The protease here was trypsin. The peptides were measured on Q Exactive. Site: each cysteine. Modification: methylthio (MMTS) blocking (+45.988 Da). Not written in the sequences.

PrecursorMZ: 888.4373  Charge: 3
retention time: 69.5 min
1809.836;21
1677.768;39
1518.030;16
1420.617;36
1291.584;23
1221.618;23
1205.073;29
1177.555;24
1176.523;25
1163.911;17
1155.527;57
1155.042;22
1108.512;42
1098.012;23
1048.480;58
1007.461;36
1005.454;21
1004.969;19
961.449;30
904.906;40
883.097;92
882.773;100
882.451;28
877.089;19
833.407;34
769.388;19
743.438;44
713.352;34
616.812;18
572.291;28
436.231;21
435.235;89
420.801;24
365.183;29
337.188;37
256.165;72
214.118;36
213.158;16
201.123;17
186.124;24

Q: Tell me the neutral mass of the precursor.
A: 2662.290 Da; that is (m/z − 1.00728) times 3.

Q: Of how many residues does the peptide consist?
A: 25 residues.

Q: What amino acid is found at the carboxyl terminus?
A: R, that is, arginine.

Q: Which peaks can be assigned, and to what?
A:
435.235,y3 +PYR
572.291,y4 +H
833.407,y7 +GGF
1291.584,y11
1420.617,y12 +E
1677.768,y15 +GSI
904.906,y16++ +M
1004.969,y18++ +SI
1048.480,y19++ +S
1098.012,y20++ +V
1155.042,y21++ +N
256.165,b3 +AAI
882.773,precursor-NH3+++
186.124,internal VN-CO
201.123,internal SI
213.158,internal IV
214.118,internal VN

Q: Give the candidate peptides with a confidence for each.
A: AAIVNVSSIMGSIEDNTQGGFHPYR
How sure: very high, 99%

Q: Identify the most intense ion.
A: Identity of m/z 882.773: precursor-NH3+++ - the whole peptide after loss of ammonia.

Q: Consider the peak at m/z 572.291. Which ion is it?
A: m/z 572.291 is labelled y4, which refers to the last 4 residues (HPYR), charge 1+.

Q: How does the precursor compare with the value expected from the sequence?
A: Error in ppm: +3.4 (calculated m/z 888.4343).

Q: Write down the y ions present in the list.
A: y3, y4, y7, y11, y12, y15, y16, y18, y19, y20 and y21.